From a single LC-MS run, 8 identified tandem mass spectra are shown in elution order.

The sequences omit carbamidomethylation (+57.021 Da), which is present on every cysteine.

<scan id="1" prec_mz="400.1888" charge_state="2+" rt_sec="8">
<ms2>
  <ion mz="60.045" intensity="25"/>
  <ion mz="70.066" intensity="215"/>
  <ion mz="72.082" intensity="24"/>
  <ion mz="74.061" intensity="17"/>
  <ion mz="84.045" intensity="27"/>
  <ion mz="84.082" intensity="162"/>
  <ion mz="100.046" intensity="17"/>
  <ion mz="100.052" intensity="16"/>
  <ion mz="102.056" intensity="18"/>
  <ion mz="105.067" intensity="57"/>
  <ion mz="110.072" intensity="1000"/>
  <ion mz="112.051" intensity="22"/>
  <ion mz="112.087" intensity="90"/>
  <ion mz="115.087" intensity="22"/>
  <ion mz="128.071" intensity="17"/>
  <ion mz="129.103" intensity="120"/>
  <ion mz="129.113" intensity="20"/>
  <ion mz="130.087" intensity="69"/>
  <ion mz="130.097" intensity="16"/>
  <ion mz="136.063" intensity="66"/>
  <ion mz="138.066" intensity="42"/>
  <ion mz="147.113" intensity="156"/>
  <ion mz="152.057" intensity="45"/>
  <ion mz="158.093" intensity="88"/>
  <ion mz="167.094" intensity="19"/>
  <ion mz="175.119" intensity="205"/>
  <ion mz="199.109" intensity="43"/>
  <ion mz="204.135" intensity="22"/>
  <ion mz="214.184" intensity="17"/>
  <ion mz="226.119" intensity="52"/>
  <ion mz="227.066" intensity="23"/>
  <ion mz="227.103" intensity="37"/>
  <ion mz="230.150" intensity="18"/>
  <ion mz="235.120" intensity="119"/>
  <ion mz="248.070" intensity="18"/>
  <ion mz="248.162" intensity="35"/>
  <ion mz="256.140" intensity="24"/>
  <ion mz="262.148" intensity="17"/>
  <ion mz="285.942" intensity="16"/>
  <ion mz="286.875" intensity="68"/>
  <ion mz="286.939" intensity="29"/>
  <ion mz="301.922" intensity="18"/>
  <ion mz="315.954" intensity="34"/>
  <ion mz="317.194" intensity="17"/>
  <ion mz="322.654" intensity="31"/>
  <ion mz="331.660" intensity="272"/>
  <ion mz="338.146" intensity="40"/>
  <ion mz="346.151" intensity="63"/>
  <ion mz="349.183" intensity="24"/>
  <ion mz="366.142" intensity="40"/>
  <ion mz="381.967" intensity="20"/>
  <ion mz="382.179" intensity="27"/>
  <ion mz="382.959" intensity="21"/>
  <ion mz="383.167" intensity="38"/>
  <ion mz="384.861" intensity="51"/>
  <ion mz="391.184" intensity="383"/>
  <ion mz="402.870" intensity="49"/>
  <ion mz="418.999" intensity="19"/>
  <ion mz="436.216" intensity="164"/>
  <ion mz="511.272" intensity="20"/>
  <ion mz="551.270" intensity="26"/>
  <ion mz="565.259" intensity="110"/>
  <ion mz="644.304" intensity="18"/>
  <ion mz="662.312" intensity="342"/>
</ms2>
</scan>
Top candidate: HPESSSR (near certain, 99%)
Mods: none; Protein match: ATP-dependent RNA helicase DDX42 (DDX42, Q86XP3)
Ions assigned: y1+ 175.119; y3+ 349.183; y4+ 436.216; y5+ 565.259; y6+ 662.312; y6++ 331.660; b2+ 235.120; y1-NH3+ 158.093; y6-H2O+ 644.304; y6-H2O++ 322.654; b3-H2O+ 346.151; prec-H2O++ 391.184; internal-PE-CO 199.109; internal-PE 227.103; imm(S) 60.045; imm(P) 70.066; imm(E-H2O) 84.045; imm(E) 102.056; imm(H) 110.072; imm(R-NH3) 112.087; imm(R) 129.113

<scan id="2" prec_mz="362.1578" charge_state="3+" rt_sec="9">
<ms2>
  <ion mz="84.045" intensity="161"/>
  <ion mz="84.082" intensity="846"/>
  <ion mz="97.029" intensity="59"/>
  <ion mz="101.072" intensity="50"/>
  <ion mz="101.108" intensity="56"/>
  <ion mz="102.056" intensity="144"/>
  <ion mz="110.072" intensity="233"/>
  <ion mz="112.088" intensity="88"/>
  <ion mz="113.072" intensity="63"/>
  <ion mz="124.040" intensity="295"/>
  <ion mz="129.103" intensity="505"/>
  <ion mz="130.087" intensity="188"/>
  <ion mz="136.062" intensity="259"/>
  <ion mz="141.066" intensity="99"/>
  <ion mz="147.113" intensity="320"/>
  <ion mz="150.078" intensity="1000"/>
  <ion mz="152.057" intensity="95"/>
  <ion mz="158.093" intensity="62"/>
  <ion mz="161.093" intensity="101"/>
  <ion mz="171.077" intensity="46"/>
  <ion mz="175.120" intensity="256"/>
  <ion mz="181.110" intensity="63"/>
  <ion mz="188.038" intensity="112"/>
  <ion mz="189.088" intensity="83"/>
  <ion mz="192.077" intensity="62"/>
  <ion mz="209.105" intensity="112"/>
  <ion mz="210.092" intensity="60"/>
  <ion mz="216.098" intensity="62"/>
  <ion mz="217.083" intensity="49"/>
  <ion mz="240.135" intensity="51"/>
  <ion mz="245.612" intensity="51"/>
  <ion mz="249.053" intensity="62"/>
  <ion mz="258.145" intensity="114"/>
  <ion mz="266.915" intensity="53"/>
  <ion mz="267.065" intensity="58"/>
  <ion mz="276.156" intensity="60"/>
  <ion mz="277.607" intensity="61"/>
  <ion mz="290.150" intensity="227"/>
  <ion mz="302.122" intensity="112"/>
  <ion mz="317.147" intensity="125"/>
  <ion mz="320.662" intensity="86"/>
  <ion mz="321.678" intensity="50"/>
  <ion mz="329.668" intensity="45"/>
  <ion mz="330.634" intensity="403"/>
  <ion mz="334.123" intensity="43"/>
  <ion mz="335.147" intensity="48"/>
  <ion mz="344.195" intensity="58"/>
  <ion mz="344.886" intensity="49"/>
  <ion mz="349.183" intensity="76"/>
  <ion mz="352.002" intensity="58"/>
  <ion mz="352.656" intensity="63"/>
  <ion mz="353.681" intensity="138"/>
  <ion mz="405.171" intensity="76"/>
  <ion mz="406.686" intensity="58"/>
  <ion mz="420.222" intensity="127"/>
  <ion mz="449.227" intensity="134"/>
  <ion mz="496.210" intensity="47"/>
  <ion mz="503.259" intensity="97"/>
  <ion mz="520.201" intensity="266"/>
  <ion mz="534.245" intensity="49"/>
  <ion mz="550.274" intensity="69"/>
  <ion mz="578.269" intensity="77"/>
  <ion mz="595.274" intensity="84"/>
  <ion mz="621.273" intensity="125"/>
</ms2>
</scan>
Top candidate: AHGDHM[Oxidation]ASSR (very likely, 90%)
Mods: oxidation on M6; Protein match: Probable ATP-dependent RNA helicase DDX20 (DDX20, Q9UHI6)
Ions assigned: y1+ 175.120; y3+ 349.183; y4+ 420.222; y6++ 352.656; b2+ 209.105; y1-NH3+ 158.093; y5-CH4SO+ 503.259; y6-CH4SO++ 320.662; a2+ 181.110; imm(H) 110.072; imm(R-NH3) 112.088

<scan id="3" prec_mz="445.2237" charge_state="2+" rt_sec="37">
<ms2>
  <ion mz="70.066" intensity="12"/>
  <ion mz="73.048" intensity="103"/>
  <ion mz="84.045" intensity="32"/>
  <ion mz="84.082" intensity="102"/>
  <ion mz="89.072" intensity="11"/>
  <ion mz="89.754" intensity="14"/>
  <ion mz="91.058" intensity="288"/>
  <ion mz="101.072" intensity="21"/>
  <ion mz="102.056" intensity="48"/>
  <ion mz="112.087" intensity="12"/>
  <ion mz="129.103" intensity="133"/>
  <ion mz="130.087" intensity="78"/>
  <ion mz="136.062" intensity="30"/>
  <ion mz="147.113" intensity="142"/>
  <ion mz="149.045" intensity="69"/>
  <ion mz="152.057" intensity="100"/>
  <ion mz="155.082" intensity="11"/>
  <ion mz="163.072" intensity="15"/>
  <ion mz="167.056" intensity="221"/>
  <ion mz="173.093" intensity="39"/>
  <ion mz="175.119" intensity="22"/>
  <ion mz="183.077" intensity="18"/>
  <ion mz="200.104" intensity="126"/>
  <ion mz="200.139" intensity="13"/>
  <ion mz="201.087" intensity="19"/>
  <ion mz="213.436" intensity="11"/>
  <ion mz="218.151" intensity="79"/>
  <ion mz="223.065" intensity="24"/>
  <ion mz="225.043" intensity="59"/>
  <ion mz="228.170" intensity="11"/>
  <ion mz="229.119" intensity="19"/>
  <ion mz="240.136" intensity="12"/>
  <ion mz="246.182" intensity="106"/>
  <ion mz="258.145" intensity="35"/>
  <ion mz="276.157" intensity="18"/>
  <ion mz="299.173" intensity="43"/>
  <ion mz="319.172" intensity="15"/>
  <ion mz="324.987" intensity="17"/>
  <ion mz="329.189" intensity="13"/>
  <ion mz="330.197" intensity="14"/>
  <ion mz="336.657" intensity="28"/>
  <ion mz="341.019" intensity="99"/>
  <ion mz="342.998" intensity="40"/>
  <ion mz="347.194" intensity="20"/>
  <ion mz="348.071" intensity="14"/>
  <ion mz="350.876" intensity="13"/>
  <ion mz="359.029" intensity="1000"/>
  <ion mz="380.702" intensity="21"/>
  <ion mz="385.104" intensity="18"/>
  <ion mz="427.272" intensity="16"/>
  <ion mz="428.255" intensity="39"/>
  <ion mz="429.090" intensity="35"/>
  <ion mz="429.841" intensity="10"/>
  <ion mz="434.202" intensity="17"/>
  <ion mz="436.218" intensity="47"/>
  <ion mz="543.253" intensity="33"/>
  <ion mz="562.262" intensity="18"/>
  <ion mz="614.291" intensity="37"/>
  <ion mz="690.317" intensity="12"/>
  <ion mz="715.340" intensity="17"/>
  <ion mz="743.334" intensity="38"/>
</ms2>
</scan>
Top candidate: ERQEAEK (very likely, 90%)
Mods: none; Protein match: U2 small nuclear ribonucleoprotein A' (SNRPA1, P09661)
Ions assigned: y1+ 147.113; y2+ 276.157; y3+ 347.194; y6++ 380.702; b4+ 543.253; b5+ 614.291; b6+ 743.334; y1-H2O+ 129.103; y1-NH3+ 130.087; y2-H2O+ 258.145; a1+ 102.056; a6+ 715.340; prec-H2O++ 436.218; imm(E-H2O) 84.045; imm(K-NH3) 84.082; imm(Q) 101.072; imm(R-NH3) 112.087

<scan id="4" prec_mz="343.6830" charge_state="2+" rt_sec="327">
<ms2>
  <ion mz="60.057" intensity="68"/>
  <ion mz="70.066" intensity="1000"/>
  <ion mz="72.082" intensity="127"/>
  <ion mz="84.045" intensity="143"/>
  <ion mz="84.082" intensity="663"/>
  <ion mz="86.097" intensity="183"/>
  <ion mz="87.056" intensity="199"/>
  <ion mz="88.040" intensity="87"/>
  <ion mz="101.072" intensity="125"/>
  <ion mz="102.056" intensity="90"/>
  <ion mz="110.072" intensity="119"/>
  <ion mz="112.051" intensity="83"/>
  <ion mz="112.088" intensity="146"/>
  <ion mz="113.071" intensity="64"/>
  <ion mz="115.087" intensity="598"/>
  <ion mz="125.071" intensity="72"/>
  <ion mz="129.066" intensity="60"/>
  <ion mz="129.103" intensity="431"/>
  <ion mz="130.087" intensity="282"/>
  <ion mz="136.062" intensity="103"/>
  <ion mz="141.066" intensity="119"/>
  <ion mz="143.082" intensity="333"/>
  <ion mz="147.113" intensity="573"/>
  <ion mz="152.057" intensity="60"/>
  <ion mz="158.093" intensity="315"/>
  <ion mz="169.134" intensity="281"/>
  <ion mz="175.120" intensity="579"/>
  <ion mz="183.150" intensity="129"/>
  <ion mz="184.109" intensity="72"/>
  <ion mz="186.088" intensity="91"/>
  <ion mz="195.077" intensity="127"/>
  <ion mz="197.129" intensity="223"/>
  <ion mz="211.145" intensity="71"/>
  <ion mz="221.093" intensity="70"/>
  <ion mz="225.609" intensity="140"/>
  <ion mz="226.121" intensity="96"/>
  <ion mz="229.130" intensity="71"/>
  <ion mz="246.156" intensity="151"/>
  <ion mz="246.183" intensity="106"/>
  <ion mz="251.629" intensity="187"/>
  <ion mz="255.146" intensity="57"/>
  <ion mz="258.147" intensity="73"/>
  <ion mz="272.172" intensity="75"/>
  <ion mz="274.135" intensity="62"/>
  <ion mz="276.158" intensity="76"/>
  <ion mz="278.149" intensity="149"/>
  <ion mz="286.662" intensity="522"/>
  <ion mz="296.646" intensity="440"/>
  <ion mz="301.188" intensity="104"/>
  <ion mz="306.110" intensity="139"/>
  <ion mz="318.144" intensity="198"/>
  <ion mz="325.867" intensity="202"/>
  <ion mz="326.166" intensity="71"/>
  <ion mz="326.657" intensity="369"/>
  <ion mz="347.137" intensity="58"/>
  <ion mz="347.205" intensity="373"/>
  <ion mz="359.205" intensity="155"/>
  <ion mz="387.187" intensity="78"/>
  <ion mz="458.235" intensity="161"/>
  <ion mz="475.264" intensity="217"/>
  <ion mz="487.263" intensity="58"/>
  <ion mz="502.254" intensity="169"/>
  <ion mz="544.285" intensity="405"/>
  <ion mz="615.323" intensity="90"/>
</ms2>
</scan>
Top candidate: AAGQSPR (near certain, 99%)
Mods: none; Protein match: Tubulin-folding cofactor B (TBCB, Q99426)
Ions assigned: y1+ 175.120; y2+ 272.172; y3+ 359.205; y4+ 487.263; y5+ 544.285; y6+ 615.323; b2+ 143.082; y1-NH3+ 158.093; y2-NH3+ 255.146; b2-H2O+ 125.071; a2+ 115.087; imm(P) 70.066; imm(Q-NH3) 84.045; imm(Q) 101.072; imm(R-NH3) 112.088

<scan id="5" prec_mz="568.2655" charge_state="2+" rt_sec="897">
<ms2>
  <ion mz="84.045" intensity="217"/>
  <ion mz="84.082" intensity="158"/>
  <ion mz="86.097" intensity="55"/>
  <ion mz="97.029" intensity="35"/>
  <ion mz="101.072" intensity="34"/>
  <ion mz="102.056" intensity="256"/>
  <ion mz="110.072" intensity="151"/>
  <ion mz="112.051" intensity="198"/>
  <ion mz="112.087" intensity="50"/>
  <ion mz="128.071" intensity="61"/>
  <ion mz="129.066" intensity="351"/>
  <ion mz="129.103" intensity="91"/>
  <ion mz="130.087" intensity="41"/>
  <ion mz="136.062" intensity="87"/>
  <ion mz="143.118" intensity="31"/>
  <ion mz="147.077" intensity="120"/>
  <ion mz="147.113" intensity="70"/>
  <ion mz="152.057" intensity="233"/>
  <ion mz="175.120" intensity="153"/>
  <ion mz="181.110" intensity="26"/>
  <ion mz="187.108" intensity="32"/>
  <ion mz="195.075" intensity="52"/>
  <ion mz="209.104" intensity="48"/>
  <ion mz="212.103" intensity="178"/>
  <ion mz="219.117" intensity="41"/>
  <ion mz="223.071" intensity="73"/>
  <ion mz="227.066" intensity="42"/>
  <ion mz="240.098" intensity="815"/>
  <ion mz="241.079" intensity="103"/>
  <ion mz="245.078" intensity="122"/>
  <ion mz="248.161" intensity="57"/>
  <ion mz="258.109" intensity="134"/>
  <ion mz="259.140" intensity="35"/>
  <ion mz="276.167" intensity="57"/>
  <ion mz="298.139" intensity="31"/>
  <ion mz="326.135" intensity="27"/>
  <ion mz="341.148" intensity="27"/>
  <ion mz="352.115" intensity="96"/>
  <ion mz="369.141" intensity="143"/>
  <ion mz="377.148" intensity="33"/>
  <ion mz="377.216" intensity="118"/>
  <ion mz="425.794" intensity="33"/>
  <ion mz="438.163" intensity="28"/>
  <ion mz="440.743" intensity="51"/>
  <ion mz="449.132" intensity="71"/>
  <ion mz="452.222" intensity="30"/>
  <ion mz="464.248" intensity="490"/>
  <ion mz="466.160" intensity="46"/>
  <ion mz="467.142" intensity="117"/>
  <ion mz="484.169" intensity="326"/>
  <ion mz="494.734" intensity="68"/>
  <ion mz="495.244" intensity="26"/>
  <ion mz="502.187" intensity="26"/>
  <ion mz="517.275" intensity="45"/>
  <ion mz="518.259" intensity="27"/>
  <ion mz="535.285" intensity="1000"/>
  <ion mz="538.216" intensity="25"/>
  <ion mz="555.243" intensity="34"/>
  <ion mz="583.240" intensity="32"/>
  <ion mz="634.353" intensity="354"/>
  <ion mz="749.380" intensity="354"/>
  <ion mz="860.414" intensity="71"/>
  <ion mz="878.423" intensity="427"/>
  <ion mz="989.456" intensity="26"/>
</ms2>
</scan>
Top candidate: EQEDVASTTR (near certain, 99%)
Mods: none; Protein match: E3 UFM1-protein ligase 1 (UFL1, O94874)
Ions assigned: y1+ 175.120; y2+ 276.167; y3+ 377.216; y4+ 464.248; y5+ 535.285; y6+ 634.353; y7+ 749.380; y8+ 878.423; b2+ 258.109; y2-NH3+ 259.140; y5-H2O+ 517.275; y5-NH3+ 518.259; y8-H2O+ 860.414; y9-NH3+ 989.456; y9-H2O++ 494.734; b2-H2O+ 240.098; b2-NH3+ 241.079; b3-H2O+ 369.141; b4-H2O+ 484.169; b5-H2O+ 583.240; a1+ 102.056; internal-ED-H2O 227.066; internal-ED 245.078; imm(E-H2O) 84.045; imm(Q) 101.072; imm(R-NH3) 112.087

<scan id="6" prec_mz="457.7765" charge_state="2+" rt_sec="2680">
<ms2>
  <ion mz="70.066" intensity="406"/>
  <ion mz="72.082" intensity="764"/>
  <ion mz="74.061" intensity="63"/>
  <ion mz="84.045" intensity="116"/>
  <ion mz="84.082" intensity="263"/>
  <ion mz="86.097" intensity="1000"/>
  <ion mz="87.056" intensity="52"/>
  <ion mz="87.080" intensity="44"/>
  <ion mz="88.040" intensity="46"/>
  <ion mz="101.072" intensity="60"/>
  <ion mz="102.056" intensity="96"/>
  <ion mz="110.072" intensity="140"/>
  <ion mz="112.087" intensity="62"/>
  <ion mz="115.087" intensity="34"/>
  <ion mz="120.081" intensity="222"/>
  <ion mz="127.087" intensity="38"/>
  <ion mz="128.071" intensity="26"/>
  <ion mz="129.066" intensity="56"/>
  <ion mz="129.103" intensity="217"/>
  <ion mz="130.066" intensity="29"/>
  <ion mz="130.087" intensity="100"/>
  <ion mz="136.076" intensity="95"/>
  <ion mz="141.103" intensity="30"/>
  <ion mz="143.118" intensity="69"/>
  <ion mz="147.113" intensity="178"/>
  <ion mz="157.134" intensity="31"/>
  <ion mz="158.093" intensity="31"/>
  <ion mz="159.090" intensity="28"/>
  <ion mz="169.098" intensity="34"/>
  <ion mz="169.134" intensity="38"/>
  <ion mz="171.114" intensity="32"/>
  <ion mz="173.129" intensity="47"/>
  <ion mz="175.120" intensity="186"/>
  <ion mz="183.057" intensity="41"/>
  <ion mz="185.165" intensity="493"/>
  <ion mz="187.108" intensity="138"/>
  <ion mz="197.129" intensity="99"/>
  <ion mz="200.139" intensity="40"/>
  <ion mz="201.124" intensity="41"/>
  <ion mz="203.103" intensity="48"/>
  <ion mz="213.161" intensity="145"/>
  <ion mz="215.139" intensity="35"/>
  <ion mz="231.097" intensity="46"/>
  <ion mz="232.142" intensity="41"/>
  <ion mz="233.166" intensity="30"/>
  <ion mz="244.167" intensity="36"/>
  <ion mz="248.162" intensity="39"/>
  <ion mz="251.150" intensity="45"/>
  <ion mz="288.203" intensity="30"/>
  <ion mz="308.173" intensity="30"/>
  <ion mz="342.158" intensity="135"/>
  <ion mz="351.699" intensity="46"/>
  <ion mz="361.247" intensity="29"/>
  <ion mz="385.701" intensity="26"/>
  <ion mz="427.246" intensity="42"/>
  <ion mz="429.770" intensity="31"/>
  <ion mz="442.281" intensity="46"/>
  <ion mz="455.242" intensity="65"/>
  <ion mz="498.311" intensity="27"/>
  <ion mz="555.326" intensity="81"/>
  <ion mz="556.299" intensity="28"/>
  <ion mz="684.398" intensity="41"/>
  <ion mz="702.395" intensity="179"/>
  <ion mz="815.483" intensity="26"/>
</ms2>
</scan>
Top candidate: VLFGHLTK (near certain, 99%)
Mods: none; Protein match: Rho GTPase-activating protein 15 (ARHGAP15, Q53QZ3)
Ions assigned: y1+ 147.113; y2+ 248.162; y3+ 361.247; y4+ 498.311; y5+ 555.326; y6+ 702.395; y6++ 351.699; y7+ 815.483; b2+ 213.161; y1-H2O+ 129.103; y1-NH3+ 130.087; a2+ 185.165; internal-LT-H2O 197.129; internal-LT 215.139; internal-HL 251.150; internal-GHL 308.173; internal-FGH 342.158; internal-LFGH 455.242; imm(V) 72.082; imm(T) 74.061; imm(K-NH3) 84.082; imm(L/I) 86.097; imm(H) 110.072; imm(F) 120.081

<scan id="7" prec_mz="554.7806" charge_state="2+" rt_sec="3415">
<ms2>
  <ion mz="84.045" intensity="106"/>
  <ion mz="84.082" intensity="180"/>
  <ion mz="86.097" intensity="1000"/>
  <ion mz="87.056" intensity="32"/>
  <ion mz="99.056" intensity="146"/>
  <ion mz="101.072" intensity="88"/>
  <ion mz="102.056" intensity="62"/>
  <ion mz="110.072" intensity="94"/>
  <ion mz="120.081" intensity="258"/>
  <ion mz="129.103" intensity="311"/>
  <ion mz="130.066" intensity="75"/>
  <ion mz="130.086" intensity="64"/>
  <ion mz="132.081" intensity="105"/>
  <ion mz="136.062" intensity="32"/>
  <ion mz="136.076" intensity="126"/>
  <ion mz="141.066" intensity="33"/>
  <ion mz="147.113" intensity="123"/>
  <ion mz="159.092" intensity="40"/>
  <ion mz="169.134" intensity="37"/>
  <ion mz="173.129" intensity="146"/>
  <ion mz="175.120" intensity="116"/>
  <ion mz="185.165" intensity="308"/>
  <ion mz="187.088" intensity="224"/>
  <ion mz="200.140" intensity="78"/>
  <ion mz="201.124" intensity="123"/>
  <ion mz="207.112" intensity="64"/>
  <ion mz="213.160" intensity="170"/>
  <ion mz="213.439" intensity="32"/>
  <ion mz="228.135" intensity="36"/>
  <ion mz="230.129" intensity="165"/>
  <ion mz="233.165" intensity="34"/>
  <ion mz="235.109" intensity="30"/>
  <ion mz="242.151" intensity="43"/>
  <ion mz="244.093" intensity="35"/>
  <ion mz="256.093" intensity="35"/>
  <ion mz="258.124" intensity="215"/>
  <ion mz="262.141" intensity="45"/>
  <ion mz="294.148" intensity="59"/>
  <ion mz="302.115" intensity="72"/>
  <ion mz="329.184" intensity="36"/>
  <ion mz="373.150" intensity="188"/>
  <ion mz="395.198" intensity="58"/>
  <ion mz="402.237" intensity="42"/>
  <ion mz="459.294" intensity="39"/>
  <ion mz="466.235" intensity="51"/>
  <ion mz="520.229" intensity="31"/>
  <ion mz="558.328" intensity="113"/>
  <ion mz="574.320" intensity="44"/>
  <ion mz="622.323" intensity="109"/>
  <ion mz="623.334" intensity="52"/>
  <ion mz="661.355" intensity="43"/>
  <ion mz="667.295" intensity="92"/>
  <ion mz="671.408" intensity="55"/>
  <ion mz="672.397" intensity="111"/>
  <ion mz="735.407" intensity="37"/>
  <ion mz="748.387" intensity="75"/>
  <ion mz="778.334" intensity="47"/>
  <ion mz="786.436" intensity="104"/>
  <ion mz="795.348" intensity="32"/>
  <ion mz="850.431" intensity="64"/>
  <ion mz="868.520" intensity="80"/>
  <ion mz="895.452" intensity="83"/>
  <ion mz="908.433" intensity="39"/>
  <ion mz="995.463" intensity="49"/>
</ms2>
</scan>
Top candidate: LSLQFEEDK (near certain, 99%)
Mods: none; Protein match: Kinesin-like protein KIF15 (KIF15, Q9NS87)
Ions assigned: y1+ 147.113; y2+ 262.141; y4+ 520.229; y5+ 667.295; y6+ 795.348; y7+ 908.433; y8+ 995.463; b2+ 201.124; y1-H2O+ 129.103; y1-NH3+ 130.086; y6-NH3+ 778.334; a2+ 173.129; internal-SLQ 329.184; imm(E-H2O) 84.045; imm(K-NH3) 84.082; imm(L/I) 86.097; imm(Q) 101.072; imm(E) 102.056; imm(F) 120.081

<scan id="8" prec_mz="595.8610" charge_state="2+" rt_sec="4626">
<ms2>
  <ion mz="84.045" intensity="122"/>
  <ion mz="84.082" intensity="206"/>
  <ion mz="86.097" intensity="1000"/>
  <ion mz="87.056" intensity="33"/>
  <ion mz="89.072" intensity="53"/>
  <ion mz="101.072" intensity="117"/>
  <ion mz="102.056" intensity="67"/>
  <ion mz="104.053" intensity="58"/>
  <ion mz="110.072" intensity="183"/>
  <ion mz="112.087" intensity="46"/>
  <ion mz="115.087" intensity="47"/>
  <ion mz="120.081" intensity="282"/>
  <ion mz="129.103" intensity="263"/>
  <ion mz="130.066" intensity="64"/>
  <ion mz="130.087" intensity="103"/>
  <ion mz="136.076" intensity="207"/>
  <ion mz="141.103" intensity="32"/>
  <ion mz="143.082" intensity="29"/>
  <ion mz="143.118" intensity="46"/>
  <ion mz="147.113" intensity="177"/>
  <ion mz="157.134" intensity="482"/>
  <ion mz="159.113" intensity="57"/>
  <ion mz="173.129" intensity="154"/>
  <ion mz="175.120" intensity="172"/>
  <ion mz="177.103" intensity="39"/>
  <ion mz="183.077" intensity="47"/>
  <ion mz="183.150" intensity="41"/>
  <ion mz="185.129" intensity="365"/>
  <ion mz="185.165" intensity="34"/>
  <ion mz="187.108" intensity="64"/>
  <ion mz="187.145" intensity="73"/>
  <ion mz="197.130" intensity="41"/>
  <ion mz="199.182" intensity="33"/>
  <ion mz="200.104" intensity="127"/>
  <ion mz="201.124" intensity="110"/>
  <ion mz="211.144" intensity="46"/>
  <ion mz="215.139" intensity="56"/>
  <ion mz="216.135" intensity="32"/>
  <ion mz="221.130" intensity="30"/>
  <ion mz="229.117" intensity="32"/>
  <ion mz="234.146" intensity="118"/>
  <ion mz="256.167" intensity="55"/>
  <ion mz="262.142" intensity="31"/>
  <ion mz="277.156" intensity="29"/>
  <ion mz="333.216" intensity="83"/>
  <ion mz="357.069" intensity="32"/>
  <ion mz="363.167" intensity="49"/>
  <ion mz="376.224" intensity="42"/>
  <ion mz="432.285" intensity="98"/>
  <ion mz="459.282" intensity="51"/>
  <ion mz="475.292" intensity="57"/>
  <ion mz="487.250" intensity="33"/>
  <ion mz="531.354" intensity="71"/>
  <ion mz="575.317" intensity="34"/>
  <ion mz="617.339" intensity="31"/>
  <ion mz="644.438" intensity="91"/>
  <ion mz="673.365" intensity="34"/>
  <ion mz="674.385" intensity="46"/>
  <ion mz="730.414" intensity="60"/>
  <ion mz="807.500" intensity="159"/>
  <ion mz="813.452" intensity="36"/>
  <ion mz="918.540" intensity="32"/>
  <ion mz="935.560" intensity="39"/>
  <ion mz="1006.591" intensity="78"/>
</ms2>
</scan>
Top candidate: ALAQYLVVVSK (near certain, 99%)
Mods: none; Protein match: Huntingtin (HTT, P42858)
Ions assigned: y1+ 147.113; y2+ 234.146; y3+ 333.216; y4+ 432.285; y5+ 531.354; y6+ 644.438; y7+ 807.500; y8+ 935.560; y9+ 1006.591; b2+ 185.129; b3+ 256.167; y1-H2O+ 129.103; y1-NH3+ 130.087; y2-H2O+ 216.135; y8-NH3+ 918.540; y8-H2O++ 459.282; a2+ 157.134; internal-VS-CO 159.113; internal-VS 187.108; internal-AQ 200.104; internal-YL 277.156; internal-AQY 363.167; internal-YLV 376.224; internal-YLVV 475.292; imm(Q-NH3) 84.045; imm(K-NH3) 84.082; imm(L/I) 86.097; imm(Q) 101.072; imm(Y) 136.076

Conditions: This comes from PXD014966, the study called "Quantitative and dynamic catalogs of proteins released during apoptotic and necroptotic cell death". Organism: Homo sapiens. Proteins were subjected to digestion with trypsin. Acquired with HCD fragmentation.